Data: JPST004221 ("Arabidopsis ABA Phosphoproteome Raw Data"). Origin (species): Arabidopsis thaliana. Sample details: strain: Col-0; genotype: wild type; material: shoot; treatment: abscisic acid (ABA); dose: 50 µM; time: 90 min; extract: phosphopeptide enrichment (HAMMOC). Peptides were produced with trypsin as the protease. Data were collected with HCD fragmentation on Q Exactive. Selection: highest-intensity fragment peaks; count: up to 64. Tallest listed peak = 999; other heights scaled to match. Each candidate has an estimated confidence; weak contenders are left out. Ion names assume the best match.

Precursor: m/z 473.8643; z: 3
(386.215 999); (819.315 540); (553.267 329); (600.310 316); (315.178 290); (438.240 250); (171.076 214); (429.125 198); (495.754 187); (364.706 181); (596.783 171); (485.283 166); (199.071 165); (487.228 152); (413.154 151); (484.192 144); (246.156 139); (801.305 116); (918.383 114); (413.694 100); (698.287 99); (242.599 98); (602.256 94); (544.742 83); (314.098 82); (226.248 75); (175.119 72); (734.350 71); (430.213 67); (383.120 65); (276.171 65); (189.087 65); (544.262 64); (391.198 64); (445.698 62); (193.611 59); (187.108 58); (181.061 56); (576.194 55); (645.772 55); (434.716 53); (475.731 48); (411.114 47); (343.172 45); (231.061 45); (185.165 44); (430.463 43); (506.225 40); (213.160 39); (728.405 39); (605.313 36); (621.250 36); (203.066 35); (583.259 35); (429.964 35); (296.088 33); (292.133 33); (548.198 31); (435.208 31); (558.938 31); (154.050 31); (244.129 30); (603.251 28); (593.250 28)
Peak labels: 175.12 y1 | 246.16 y2 | 413.15 y3 | 484.19 y4 | 242.60 y4++ | 583.26 y5 | 292.13 y5++ | 698.29 y6 | 413.69 y7++ | 487.23 y8++ | 544.74 y9++ | 602.26 y10++ | 645.77 y11++ | 315.18 y3-H3PO4 | 386.22 y4-H3PO4 | 193.61 y4-H3PO4++ | 485.28 y5-H3PO4 | 600.31 y6-H3PO4 | 728.41 y7-H3PO4 | 364.71 y7-H3PO4++ | 438.24 y8-H3PO4++ | 495.75 y9-H3PO4++ | 553.27 y10-H3PO4++ | 593.25 y10-H2O++ | 596.78 y11-H3PO4++ | 199.07 b2-H2O | 314.10 b3-H2O | 429.13 b4-H2O | 576.19 b5-H2O | 819.32 b7-H2O | 918.38 b8-H2O | 189.09 a2 | 203.07 int SD | 231.06 int DD | 244.13 int KD | 276.17 int FK | 391.20 int DFK | 506.23 int DDFK
Proposed sequence: ESDDFKDVAS(ph)AR
Estimated confidence: 99%
Calculated monoisotopic mass: 1418.5715 Da
Explained intensity: 80%
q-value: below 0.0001
Precursor neutral mass: 1418.571 Da
Residues whose order the peaks leave open: none